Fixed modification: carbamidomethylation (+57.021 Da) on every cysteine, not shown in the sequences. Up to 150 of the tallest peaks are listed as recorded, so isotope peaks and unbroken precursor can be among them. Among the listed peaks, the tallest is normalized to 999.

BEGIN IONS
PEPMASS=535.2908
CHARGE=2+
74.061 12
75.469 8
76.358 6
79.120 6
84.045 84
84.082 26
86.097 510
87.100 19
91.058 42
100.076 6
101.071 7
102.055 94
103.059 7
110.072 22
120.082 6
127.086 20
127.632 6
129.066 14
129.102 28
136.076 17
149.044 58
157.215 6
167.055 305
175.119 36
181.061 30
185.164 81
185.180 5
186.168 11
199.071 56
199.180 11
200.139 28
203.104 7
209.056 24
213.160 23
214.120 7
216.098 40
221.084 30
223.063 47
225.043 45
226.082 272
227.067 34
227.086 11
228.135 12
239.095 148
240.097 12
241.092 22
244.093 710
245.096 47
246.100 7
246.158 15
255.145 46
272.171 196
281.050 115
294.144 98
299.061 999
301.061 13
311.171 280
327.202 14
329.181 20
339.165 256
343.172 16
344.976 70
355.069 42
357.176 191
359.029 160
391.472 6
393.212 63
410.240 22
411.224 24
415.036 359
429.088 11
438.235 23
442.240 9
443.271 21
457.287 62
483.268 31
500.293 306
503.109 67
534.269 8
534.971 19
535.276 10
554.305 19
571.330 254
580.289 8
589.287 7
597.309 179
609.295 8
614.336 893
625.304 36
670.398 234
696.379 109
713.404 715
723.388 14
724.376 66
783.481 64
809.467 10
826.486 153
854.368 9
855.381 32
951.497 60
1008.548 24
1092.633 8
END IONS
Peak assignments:
| m/z | ion |
|---|---|
| 175.119 | y1 +R |
| 272.171 | y2 +P |
| 443.271 | y3 +K[+43.0058] |
| 500.293 | y4 +G |
| 614.336 | y5 +N |
| 713.404 | y6 +V |
| 826.486 | y7 +I |
| 244.093 | b2 +EN |
| 357.176 | b3 +I |
| 255.145 | y2-NH3 |
| 483.268 | y4-NH3 |
| 597.309 | y5-NH3 |
| 696.379 | y6-NH3 |
| 809.467 | y7-NH3 |
| 226.082 | b2-H2O |
| 227.067 | b2-NH3 |
| 339.165 | b3-H2O |
| 438.235 | b4-H2O |
| 609.295 | b6-H2O |
| 102.055 | a1 |
| 216.098 | a2 |
| 329.181 | a3 |
| 185.164 | internal-IV-CO |
| 200.139 | internal-NI-CO |
| 213.160 | internal-IV |
| 214.120 | internal-VN |
| 228.135 | internal-NI |
| 327.202 | internal-NIV |
| 343.172 | internal-NGK[+43.0058] |
| 442.240 | internal-VNGK[+43.0058] |
| 84.045 | imm(E-H2O) |
| 86.097 | imm(L/I) |
| 87.100 | imm(L/I) 13C |
| 103.059 | a1 13C |
| 186.168 | internal-IV-CO 13C |
| 227.086 | b2-H2O 13C |
| 245.096 | b2 13C |
| 246.100 | b2 13C2 |
Putative peptide: ENIVNGK[+43.0058]PR
Reliability: strong, 90%
PTMs: carbamylation on K7 | Chemical formula: C44H76N16O15 | Mass error: -0.5 ppm | Intensity explained: 55% | Species: Pseudomonas aeruginosa | Order taken from the database: E1-N2

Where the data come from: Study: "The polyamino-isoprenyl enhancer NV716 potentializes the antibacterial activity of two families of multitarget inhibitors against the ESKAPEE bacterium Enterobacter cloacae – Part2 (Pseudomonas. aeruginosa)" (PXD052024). The sample material stems from Pseudomonas aeruginosa BWHPSA046. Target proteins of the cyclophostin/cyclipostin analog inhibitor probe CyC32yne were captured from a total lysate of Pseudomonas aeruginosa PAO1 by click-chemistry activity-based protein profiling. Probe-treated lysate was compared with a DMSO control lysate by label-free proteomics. Experimental condition: strain: PAO1; material: total cell lysate; extract: streptavidin enrichment of desthiobiotin-clicked proteins. Proteolysis was carried out with trypsin. The instrument was Q Exactive Plus. Fragments with a clear isotope pattern were recalculated as singly charged ions.